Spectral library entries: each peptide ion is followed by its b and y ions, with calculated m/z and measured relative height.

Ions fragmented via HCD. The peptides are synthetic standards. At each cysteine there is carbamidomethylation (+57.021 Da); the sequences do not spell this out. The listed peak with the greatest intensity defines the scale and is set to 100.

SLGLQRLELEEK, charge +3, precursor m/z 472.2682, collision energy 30
147.113 6 y1
201.123 9 b2
258.145 10 b3
276.155 9 y2
405.198 2 y3
518.282 3 y4
522.788 5 y8 2+
579.330 6 y9 2+
607.841 100 y10 2+
647.325 1 y5
664.383 4 y11 2+

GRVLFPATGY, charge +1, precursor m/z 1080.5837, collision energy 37
182.081 38 y1
214.130 100 b2
239.103 24 y2
313.198 45 b3
340.150 41 y3
426.282 52 b4
508.240 100 y5
573.351 45 b5
655.309 28 y6
670.404 7 b6
741.441 7 b7
899.510 7 b9

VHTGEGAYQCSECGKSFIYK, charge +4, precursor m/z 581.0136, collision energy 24
147.113 4 y1
237.135 5 b2
291.138 2 b6 2+
310.176 7 y2
326.656 9 b7 2+
338.182 2 b3
408.188 8 b8 2+
460.209 7 y11 3+
472.217 3 b9 2+
501.758 5 y8 2+
502.895 8 y12 3+
524.246 3 b5
552.232 6 b10 2+
557.250 21 y13 3+
566.279 5 y9 2+
609.795 28 y10 2+
652.305 85 b7
657.361 3 y5
689.810 100 y11 2+
753.839 54 y12 2+
815.368 18 b8
835.371 17 y13 2+
842.477 2 y7
943.427 4 b9
1002.508 2 y8
1131.550 1 y9
1218.582 2 y10

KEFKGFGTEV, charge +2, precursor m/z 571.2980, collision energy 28
118.086 23 y1
247.129 17 y2
258.145 11 b2
348.177 8 y3
405.213 27 b3
448.237 8 b8 2+
512.759 95 b9 2+
533.308 25 b4
590.330 5 b5
609.288 23 y6
737.398 50 b6
794.420 17 b7
884.451 83 y8
895.467 44 b8
1013.494 100 y9
1024.510 39 b9

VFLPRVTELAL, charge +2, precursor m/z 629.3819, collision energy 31
132.102 25 y1
203.139 30 y2
247.144 55 b2
316.223 2 y3
360.228 8 b3
471.774 9 b8 2+
528.316 2 b9 2+
613.382 3 b5
712.450 2 b6
801.483 1 y7
813.498 6 b7
898.536 75 y8
942.541 100 b8
1011.620 34 y9
1055.625 58 b9
1126.662 31 b10
1158.688 7 y10

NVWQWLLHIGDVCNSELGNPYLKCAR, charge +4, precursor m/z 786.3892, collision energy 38
175.119 22 y1
214.119 37 b2
246.156 12 y2
267.644 1 y4 2+
400.198 14 b3
405.718 6 y6 2+
406.187 38 y3
454.245 40 y7 2+
511.266 4 y8 2+
528.257 7 b4
534.282 45 y4
539.777 7 y9 2+
596.319 6 y10 2+
647.366 46 y5
660.840 2 y11 2+
704.356 5 y12 2+
714.336 3 b5
761.378 2 y13 2+
810.429 26 y6
827.420 2 b6
841.393 3 y14 2+
907.482 100 y7
976.951 4 y17 2+
1021.525 19 y8
1033.493 4 y18 2+
1061.512 16 b18 2+
1077.563 1 b8
1078.546 56 y9
1102.023 4 y19 2+
1158.565 2 y20 2+
1191.630 25 y10
1320.673 10 y11
1407.705 9 y12
1521.748 4 y13
1681.778 3 y14
1952.895 4 y17